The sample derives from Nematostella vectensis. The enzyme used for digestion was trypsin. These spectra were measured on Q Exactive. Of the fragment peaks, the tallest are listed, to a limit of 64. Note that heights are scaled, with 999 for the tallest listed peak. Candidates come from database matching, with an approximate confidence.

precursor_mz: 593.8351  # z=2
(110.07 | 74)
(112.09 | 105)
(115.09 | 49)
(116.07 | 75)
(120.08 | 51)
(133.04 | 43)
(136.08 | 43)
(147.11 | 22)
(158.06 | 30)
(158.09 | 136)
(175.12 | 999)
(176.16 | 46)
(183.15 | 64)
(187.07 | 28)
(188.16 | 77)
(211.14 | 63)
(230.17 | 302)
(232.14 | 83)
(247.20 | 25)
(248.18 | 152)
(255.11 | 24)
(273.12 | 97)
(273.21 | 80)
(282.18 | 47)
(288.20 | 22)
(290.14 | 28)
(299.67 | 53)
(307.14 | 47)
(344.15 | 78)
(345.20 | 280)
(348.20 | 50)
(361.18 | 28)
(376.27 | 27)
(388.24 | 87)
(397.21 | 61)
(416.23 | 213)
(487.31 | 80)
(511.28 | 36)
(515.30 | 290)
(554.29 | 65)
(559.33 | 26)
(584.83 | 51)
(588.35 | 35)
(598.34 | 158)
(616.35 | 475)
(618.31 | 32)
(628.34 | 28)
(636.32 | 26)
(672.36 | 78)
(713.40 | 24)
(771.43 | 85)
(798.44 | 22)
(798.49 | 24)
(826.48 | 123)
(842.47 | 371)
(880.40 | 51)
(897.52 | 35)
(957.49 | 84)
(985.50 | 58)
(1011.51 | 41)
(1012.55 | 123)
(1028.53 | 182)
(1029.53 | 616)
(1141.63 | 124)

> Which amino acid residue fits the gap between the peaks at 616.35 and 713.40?
The gap comes to 97.05. The residue that fits is proline (P), residue mass 97.05.

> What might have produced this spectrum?
[TMT6plex]-DAVTPLADR
Est. probability: 99%

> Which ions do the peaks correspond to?
112.09 (imm. R-17), 158.09 (y1-17), 175.12 (y1), 183.15 (internal PL-28), 187.07 (internal AD), 211.14 (internal PL), 230.17 (intact tag), 273.12 (y2-17), 282.18 (internal PLA), 290.14 (y2), 344.15 (y3-17), 345.20 (b1), 361.18 (y3), 388.24 (a2), 397.21 (internal PLAD), 416.23 (b2), 487.31 (a3), 515.30 (b3), 554.29 (y5-17), 584.83 (parent-18^2+), 588.35 (a4), 598.34 (b4-18), 616.35 (b4), 672.36 (y6), 713.40 (b5), 771.43 (y7), 798.49 (a6), 826.48 (b6), 842.47 (y8), 897.52 (b7), 1012.55 (b8)

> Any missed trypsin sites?
No, none.

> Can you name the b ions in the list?
b1, b2, b3, b4, b5, b6, b7 and b8.

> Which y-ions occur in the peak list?
y1, y2, y3, y6, y7 and y8.

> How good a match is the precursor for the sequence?
Computed m/z 593.8351, giving 0.0 ppm error.